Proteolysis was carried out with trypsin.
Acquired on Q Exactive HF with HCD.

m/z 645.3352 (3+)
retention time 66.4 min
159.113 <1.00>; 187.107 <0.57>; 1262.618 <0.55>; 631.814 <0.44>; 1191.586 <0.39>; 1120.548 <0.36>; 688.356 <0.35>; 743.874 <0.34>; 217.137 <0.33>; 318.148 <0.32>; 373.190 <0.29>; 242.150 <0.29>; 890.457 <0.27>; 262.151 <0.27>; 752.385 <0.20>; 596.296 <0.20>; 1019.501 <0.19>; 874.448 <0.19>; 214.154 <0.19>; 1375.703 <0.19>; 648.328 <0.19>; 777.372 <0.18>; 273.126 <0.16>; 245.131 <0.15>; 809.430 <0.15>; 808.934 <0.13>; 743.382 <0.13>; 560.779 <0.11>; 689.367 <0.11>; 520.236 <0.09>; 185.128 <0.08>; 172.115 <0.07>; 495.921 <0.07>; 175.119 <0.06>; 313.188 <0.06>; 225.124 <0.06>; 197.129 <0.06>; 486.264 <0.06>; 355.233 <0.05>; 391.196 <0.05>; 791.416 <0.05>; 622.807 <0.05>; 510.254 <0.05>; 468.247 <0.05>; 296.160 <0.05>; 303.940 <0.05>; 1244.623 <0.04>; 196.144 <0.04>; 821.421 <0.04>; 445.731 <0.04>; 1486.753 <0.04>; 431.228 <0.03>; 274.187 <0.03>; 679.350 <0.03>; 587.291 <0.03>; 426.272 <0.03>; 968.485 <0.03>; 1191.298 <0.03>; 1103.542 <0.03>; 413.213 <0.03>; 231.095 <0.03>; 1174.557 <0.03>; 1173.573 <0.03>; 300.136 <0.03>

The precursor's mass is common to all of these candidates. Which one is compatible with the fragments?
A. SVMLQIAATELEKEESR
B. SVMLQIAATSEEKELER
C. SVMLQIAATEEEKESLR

A (SVMLQIAATELEKEESR). A count of matched b and y ions gives 24 for A, 17 for B and 20 for C.

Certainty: firm
Ion assignments:
a(2): 159.113
y(1): 175.119
internal IA: 185.128
b(2): 187.107
internal LQ-CO: 214.154
internal ML-CO: 217.137
internal TE: 231.095
internal LQ: 242.150
internal ML: 245.131
y(2): 262.151
b(3)-H2O: 300.136
internal QIA: 313.188
b(3): 318.148
internal LQI: 355.233
internal MLQ: 373.190
y(3): 391.196
internal LQIA: 426.272
b(4): 431.228
y(7) 2+: 445.731
y(8) 2+: 510.254
y(4): 520.236
y(9) 2+: 560.779
y(10)-H2O 2+: 587.291
y(10) 2+: 596.296
y(11)-H2O 2+: 622.807
y(11) 2+: 631.814
y(5): 648.328
y(12)-H2O 2+: 679.350
y(12) 2+: 688.356
y(13)-H2O 2+: 743.382
y(13)-NH3 2+: 743.874
y(13) 2+: 752.385
y(6): 777.372
y(14) 2+: 808.934
y(14) 2+ 13C: 809.430
y(15) 2+: 874.448
y(7): 890.457
y(8): 1019.501
y(9): 1120.548
y(10)-H2O: 1173.573
y(10)-NH3: 1174.557
y(10): 1191.586
y(11): 1262.618
y(12): 1375.703